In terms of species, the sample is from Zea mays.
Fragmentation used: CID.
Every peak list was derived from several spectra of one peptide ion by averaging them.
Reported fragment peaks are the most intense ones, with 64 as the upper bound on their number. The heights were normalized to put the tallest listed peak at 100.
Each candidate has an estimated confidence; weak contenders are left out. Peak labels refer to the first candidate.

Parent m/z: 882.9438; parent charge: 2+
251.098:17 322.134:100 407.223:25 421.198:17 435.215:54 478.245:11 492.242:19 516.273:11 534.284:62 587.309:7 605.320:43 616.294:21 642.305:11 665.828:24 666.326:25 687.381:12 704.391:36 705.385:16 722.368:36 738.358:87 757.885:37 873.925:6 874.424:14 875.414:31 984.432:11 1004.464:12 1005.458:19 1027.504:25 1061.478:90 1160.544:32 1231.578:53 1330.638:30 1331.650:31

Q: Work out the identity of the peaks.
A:
478.25 → y4
738.36 → y6 +PY
875.41 → y7 +H
1004.46 → y8 +E
1061.48 → y9 +G
1160.54 → y10 +V
1231.58 → y11 +A
616.29 → y11^2
1330.64 → y12 +V
665.83 → y12^2
722.37 → y13^2 +I
757.89 → y14^2 +A
251.10 → b2 +SY
322.13 → b3 +A
435.22 → b4 +I
534.28 → b5 +V
605.32 → b6 +A
704.39 → b7 +V
1027.50 → b10 +GEH
516.27 → b5-H2O
587.31 → b6-H2O
407.22 → a4
873.93 → precursor-H2O^2
874.42 → precursor-NH3^2
666.33 → y12^2 isotope
705.39 → b7 isotope
1331.65 → y12 isotope

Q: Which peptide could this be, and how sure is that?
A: SYAIVAVGEHPYTETK - 99%

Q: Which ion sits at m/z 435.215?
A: That peak, m/z 435.215, is b4: the first 4 residues (SYAI), charge 1+.

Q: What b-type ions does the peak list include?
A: b2, b3, b4, b5, b6, b7 and b10.

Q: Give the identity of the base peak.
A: The m/z 322.134 peak is b3, meaning the first 3 residues (SYA), charge 1+.

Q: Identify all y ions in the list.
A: y4, y6, y7, y8, y9, y10, y11, y12, y13 and y14.